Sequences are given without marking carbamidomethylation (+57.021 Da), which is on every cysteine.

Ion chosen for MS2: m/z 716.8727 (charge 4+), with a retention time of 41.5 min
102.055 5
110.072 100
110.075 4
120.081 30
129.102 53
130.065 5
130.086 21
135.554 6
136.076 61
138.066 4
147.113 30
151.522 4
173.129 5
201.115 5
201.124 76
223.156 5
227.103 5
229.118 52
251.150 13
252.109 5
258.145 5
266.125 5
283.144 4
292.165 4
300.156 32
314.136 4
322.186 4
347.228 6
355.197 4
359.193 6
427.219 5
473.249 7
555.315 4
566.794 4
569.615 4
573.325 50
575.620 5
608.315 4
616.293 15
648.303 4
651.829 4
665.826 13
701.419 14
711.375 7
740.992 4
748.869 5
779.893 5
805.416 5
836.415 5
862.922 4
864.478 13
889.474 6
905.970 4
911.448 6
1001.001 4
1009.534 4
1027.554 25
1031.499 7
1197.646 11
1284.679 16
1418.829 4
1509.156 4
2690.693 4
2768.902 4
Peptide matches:
- DLALHQTGHNSGVIHSGIYYKPESLK - confident
PTMs: none | Molecular formula: C128H198N36O39 | Precursor mass error: +0.0 ppm | Backbone bonds with an ion: 16 of 25 | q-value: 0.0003 | Protein's organism: Mus musculus
Fragment annotation: 147.113 [y1]; 347.228 [y3]; 573.325 [y5]; 701.419 [y6]; 864.478 [y7]; 1027.554 [y8]; 1197.646 [y10]; 1284.679 [y11]; 711.375 [y12++]; 889.474 [y16++]; 229.118 [b2]; 300.156 [b3]; 836.415 [b8]; 616.293 [b12++]; 665.826 [b13++]; 862.922 [b17++]; 575.620 [b17+++]; 1001.001 [b19++]; 129.102 [y1-H2O]; 130.086 [y1-NH3]; 555.315 [y5-H2O]; 1009.534 [y8-H2O]; 201.124 [a2]; 223.156 [int(LH-CO)]; 227.103 [int(PE)]; 251.150 [int(LH)]; 252.109 [int(HN)]; 258.145 [int(SGI)]; 266.125 [int(HQ)]; 292.165 [int(YK)]; 314.136 [int(PES)]; 322.186 [int(ALH)]; 355.197 [int(KPE)]; 427.219 [int(PESL)]; 102.055 [immonium E]; 110.072 [immonium H]; 136.076 [immonium Y]

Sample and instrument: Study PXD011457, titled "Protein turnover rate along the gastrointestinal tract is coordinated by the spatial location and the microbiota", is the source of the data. The origin of the sample is Mus musculus. The sample: fraction: SAX fraction pH 3. The proteins were cleaved with trypsin. Note that fragmentation was by HCD.